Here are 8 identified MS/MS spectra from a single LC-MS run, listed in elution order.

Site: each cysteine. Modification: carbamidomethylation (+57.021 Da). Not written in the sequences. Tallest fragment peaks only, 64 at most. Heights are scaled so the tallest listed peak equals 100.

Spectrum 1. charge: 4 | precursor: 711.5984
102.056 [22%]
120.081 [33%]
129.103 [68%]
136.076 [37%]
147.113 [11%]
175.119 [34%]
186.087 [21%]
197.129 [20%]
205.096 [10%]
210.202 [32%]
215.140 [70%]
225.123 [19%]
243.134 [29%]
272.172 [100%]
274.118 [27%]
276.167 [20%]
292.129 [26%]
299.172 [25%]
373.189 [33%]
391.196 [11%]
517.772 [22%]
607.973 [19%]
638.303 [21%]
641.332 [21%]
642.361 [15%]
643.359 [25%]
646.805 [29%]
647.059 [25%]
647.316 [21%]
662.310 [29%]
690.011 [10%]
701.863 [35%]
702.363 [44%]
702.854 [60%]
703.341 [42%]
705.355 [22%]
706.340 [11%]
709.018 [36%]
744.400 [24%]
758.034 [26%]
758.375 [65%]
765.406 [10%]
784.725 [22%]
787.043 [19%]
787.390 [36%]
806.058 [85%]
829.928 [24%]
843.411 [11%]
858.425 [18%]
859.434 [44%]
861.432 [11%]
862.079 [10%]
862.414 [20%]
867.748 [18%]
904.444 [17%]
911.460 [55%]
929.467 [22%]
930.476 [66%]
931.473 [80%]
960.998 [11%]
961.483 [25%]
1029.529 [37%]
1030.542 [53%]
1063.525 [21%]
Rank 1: ELGQGSFGM[+15.9949]VYEGNARDIIKGEAETR (99%)
Modifications: oxidation on M9 | Calculated monoisotopic mass: 2842.3556 Da | Backbone bonds with an ion: 13 of 25 | Residues the ladder does not order: E1-L2, G3-Q4, G13-K20, G21-E24
Marked peaks: 806.058 -> y22^3+ | 215.140 -> a2 | 758.375 -> y20^3+ isotope | 911.460 -> y16^2+ | 136.076 -> Imm-Y | 709.018 -> y19^3+ | 175.119 -> y1 | 120.081 -> Imm-F | 662.310 -> y6 | 243.134 -> b2 | 274.118 -> int. GSF-H2O | 758.034 -> y20^3+ | 292.129 -> int. GSF | 299.172 -> int. LGQ | 829.928 -> y15^2+ | 102.056 -> a1 | 276.167 -> y2 | 607.973 -> y16^3+ | 225.123 -> b2-H2O | 787.043 -> y21^3+ | 867.748 -> y24^3+ | 960.998 -> y17^2+ | 690.011 -> y18^3+ | 765.406 -> y14^2+

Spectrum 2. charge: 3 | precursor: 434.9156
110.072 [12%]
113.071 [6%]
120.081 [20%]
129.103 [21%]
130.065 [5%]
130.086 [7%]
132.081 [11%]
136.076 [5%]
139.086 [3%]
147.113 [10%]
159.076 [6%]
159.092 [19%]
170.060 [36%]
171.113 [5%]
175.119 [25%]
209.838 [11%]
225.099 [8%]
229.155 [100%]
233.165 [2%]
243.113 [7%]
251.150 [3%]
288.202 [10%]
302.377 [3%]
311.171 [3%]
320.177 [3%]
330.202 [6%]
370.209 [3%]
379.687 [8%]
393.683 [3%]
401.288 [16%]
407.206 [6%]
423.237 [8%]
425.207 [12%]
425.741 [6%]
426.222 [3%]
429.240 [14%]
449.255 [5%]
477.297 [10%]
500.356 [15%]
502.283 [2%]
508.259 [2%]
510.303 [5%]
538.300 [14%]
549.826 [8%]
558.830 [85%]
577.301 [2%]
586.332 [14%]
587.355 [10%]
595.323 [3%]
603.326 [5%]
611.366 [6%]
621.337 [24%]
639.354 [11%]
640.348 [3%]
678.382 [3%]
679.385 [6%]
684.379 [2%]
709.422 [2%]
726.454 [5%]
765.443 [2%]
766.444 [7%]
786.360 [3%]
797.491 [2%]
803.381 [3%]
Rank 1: WYRAPEVLLR (99%)
Modifications: none | Calculated monoisotopic mass: 1301.7244 Da | Backbone bonds with an ion: 8 of 9 | Residues the ladder does not order: P5-E6
Marked peaks: 558.830 -> y9^2+ | 175.119 -> y1 | 159.092 -> Imm-W | 401.288 -> y3 | 500.356 -> y4 | 429.240 -> precursor-NH3^3+ | 288.202 -> y2 | 477.297 -> y8^2+ | 549.826 -> y9-H2O^2+ | 136.076 -> Imm-Y | 726.454 -> y6 | 786.360 -> b6-NH3 | 803.381 -> b6 | 393.683 -> b6-NH3^2+ | 709.422 -> y6-NH3 | 797.491 -> y7

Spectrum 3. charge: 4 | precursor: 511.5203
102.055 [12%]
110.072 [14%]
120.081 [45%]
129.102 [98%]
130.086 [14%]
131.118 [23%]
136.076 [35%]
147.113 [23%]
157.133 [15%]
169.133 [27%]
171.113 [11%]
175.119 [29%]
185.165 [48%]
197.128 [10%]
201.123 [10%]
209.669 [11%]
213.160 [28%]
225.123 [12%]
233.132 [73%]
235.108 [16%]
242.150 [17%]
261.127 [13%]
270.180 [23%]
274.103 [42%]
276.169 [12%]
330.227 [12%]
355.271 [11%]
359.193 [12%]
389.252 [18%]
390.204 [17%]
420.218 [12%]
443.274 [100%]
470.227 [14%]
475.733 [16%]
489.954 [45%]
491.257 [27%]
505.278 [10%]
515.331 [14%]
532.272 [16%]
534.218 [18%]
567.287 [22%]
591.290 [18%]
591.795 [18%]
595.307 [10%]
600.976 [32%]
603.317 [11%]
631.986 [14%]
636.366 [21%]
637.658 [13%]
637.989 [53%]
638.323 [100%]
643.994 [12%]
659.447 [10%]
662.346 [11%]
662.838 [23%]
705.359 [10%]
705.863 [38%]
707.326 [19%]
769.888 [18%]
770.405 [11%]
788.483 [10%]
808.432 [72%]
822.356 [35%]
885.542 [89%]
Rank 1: LQDFKSFLLKDSETSQR picked at isotope +1 (90%)
Modifications: none | Calculated monoisotopic mass: 2041.0480 Da | Backbone bonds with an ion: 10 of 16 | Residues the ladder does not order: L1-Q2, D3-K5, F7-L8, S12-E13, S15-Q16
Marked peaks: 120.081 -> Imm-F | 705.863 -> y12^2+ | 822.356 -> y7 | 600.976 -> y15^3+ | 175.119 -> y1 | 491.257 -> y4 | 707.326 -> y6 | 390.204 -> y3 | 242.150 -> b2 | 475.733 -> y8^2+ | 532.272 -> y9^2+ | 225.123 -> b2-NH3 | 102.055 -> Imm-E | 662.346 -> y11^2+

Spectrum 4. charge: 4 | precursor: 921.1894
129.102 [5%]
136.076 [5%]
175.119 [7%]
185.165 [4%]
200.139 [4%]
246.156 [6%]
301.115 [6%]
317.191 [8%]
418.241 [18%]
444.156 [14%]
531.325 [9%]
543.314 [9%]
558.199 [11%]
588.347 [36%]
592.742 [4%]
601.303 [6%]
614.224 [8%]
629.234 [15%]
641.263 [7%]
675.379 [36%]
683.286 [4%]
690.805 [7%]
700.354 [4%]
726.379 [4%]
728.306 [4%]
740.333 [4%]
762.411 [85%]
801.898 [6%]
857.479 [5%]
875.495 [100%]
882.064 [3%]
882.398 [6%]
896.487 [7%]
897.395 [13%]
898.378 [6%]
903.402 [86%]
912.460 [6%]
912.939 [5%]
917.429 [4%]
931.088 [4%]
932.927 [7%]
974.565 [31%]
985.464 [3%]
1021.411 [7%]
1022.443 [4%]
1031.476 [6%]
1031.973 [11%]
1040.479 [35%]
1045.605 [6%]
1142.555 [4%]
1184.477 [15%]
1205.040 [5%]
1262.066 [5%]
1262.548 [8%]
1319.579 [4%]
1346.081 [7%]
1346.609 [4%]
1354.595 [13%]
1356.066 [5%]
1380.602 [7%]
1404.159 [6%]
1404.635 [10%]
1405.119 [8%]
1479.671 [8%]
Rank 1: EAM[+15.9949]EHPYFYPVVKEQSQPCADNAVLSSGLTAAR (99%)
Modifications: oxidation on M3 | Calculated monoisotopic mass: 3680.7239 Da | Backbone bonds with an ion: 20 of 32 | Residues the ladder does not order: E1-H5, P6-F8, K13-Q15, S16-Q17, P18-D21
Marked peaks: 875.495 -> y9 | 903.402 -> b23^3+ | 762.411 -> y8 | 675.379 -> y7 | 588.347 -> y6 | 1040.479 -> b17^2+ | 974.565 -> y10 | 418.241 -> y4 | 629.234 -> int. PCADNA | 1184.477 -> b9 | 444.156 -> int. PCAD | 1354.595 -> b23^2+ | 1031.973 -> b17-NH3^2+ | 558.199 -> int. PCADN | 531.325 -> y5 | 1479.671 -> b12 | 317.191 -> y3 | 614.224 -> b5 | 1380.602 -> b11 | 1021.411 -> b8 | 690.805 -> b11^2+ | 641.263 -> b10^2+ | 175.119 -> y1 | 932.927 -> b15^2+ | 1346.081 -> b23-NH3^2+ | 1031.476 -> b17-H2O^2+ | 301.115 -> int. ADN | 246.156 -> y2 | 801.898 -> y16^2+ | 1045.605 -> y11 | 136.076 -> Imm-Y | 1262.066 -> b21^2+ | 857.479 -> y9-H2O | 740.333 -> b12^2+ | 592.742 -> b9^2+

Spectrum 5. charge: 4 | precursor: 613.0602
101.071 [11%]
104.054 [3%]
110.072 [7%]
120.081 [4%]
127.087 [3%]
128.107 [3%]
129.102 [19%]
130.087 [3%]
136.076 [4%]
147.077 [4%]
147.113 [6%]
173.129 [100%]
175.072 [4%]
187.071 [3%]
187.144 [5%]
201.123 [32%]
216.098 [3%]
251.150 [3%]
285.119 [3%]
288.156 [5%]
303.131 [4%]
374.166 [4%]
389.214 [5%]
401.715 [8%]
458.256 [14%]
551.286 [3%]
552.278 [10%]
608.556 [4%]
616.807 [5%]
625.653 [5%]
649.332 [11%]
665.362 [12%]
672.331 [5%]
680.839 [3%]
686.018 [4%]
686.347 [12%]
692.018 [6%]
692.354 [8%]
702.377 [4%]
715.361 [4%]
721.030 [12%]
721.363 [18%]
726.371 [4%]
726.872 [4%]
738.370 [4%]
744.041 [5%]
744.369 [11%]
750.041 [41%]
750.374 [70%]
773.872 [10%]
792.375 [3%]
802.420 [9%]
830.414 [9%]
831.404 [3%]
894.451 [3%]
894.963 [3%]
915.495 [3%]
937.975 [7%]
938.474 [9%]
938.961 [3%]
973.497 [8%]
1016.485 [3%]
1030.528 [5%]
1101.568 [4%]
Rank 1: SLSSQASKLGEQMADLHLYNQK picked at isotope +1 (90%)
Modifications: none | Calculated monoisotopic mass: 2447.2115 Da | Backbone bonds with an ion: 17 of 21 | Residues the ladder does not order: S1-L2, S7-K8, G10-E11, N20-Q21
Marked peaks: 173.129 -> a2 | 750.374 -> y20^3+ isotope | 750.041 -> y20^3+ | 201.123 -> b2 | 129.102 -> y1-H2O | 721.363 -> y19^3+ isotope | 458.256 -> y7^2+ | 721.030 -> y19^3+ | 665.362 -> y5 | 101.071 -> Imm-Q | 649.332 -> y17^3+ | 773.872 -> y13^2+ | 552.278 -> y4 | 802.420 -> y6 | 938.474 -> y16^2+ isotope | 830.414 -> y14^2+ | 692.354 -> y18^3+ isotope | 401.715 -> y6^2+ | 973.497 -> y17^2+ | 937.975 -> y16^2+ | 110.072 -> Imm-H | 147.113 -> y1 | 692.018 -> y18^3+ | 625.653 -> y16^3+ | 616.807 -> y10^2+ | 672.331 -> y11-NH3^2+ | 1030.528 -> y8 | 288.156 -> b3 | 389.214 -> y3 | 1101.568 -> y9 | 374.166 -> int. SSQA | 136.076 -> Imm-Y | 147.077 -> int. SS-CO | 175.072 -> int. SS | 303.131 -> int. SSQ | 608.556 -> precursor-NH3^4+ | 216.098 -> int. SQ | 680.839 -> y11^2+ | 285.119 -> int. SSQ-H2O | 104.054 -> Imm-M | 251.150 -> int. LH | 130.087 -> y1-NH3 | 551.286 -> y9^2+ | 187.071 -> int. GE

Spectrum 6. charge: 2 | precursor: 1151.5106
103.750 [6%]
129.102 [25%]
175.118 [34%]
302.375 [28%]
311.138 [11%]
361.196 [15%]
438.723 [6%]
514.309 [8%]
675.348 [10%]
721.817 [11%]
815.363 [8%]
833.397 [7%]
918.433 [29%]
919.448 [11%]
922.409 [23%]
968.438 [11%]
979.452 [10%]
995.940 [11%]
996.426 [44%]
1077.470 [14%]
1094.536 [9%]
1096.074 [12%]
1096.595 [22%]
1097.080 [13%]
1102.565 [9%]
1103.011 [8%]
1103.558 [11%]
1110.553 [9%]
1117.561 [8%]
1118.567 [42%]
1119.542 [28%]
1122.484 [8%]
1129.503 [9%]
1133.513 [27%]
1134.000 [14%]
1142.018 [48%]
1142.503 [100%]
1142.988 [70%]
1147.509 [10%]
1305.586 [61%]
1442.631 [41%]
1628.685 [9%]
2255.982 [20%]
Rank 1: FYFTNWHGTNDNEQSVWR picked at isotope +1 (90%)
Modifications: none | Calculated monoisotopic mass: 2300.0035 Da | Backbone bonds with an ion: 10 of 17 | Residues the ladder does not order: T4-W6, G8-T9, N10-D11, N12-E13, Q14-V16
Marked peaks: 1142.503 -> precursor-NH3^2+ | 1305.586 -> y11 | 996.426 -> b7 | 1442.631 -> y12 | 175.118 -> y1 | 918.433 -> y7 | 922.409 -> y15^2+ | 361.196 -> y2 | 1077.470 -> y17^2+ | 995.940 -> y16^2+ | 311.138 -> b2 | 721.817 -> y12^2+ | 968.438 -> a7 | 1147.509 -> y9 | 675.348 -> y5 | 1129.503 -> y9-H2O

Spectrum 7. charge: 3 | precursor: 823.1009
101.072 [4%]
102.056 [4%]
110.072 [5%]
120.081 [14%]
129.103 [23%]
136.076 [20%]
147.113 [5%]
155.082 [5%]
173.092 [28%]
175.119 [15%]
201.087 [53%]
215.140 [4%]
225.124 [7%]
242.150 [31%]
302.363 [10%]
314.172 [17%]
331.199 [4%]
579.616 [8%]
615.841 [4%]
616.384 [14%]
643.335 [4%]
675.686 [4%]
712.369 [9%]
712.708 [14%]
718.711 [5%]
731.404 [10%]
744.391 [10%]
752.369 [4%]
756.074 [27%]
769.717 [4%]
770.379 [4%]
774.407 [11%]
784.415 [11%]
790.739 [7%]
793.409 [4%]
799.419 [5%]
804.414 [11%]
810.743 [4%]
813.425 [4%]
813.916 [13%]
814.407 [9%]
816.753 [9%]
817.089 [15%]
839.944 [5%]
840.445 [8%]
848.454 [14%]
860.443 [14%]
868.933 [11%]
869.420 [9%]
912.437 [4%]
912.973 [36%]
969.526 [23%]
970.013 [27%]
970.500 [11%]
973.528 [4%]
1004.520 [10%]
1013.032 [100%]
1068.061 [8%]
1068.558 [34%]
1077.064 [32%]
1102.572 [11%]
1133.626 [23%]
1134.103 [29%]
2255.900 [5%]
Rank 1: AELQSLEQSHLKELEDTLQVR picked at isotope +1 (90%)
Modifications: none | Calculated monoisotopic mass: 2465.2762 Da | Backbone bonds with an ion: 14 of 20 | Residues the ladder does not order: A1-E2, S9-L11, T17-V20
Marked peaks: 1013.032 -> y17^2+ | 201.087 -> b2 | 912.973 -> y15^2+ | 1068.558 -> y18-NH3^2+ | 1077.064 -> y18^2+ | 242.150 -> int. LQ | 173.092 -> a2 | 756.074 -> y19^3+ | 969.526 -> y16^2+ | 314.172 -> b3 | 817.089 -> precursor-NH3^3+ | 175.119 -> y1 | 848.454 -> y14^2+ | 860.443 -> y7 | 616.384 -> y5 | 1102.572 -> y9 | 784.415 -> y13^2+ | 1004.520 -> y17-NH3^2+ | 731.404 -> y6 | 816.753 -> precursor-H2O^3+ | 840.445 -> y14-NH3^2+ isotope | 1068.061 -> y18-H2O^2+ | 110.072 -> Imm-H | 839.944 -> y14-NH3^2+ | 101.072 -> Imm-Q | 615.841 -> y10^2+ | 973.528 -> y8 | 102.056 -> Imm-E | 215.140 -> int. TL

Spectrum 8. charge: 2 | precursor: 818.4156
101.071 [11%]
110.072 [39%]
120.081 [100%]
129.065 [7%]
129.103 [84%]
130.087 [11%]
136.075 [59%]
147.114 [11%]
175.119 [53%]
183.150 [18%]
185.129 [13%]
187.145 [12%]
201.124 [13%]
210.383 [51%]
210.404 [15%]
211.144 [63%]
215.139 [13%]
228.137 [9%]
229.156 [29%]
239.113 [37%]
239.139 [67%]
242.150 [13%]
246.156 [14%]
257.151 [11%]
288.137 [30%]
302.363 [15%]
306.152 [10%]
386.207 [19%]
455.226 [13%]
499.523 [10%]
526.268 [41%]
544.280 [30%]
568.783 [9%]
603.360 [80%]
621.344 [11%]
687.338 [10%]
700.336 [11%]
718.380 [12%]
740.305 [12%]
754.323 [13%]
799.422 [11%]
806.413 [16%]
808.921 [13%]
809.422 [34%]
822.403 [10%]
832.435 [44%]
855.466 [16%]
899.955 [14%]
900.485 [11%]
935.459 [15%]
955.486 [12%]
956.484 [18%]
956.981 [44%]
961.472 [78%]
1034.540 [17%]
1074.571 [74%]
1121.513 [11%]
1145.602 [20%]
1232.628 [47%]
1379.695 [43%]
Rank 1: [+42.0106]-TIFSALENDPLFAR (90%)
Modifications: acetylation on the N-terminus | Calculated monoisotopic mass: 1634.8304 Da | Backbone bonds with an ion: 10 of 13 | Residues the ladder does not order: T1-I2, P10-F12
Marked peaks: 120.081 -> Imm-F | 603.360 -> y5 | 961.472 -> y8 | 1074.571 -> y9 | 239.139 -> b2-H2O | 211.144 -> int. PL | 175.119 -> y1 | 1232.628 -> y11 | 832.435 -> y7 | 1379.695 -> y12 | 809.422 -> precursor-H2O^2+ | 544.280 -> b5-H2O | 229.156 -> a2 | 1145.602 -> y10 | 386.207 -> b3-H2O | 183.150 -> int. PL-CO | 246.156 -> y2 | 185.129 -> int. AL | 718.380 -> y6 | 257.151 -> b2

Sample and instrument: Derived from Homo sapiens. Sample details: material: cultured breast cancer cells. Digested with trypsin. The experiment used HCD for fragmentation.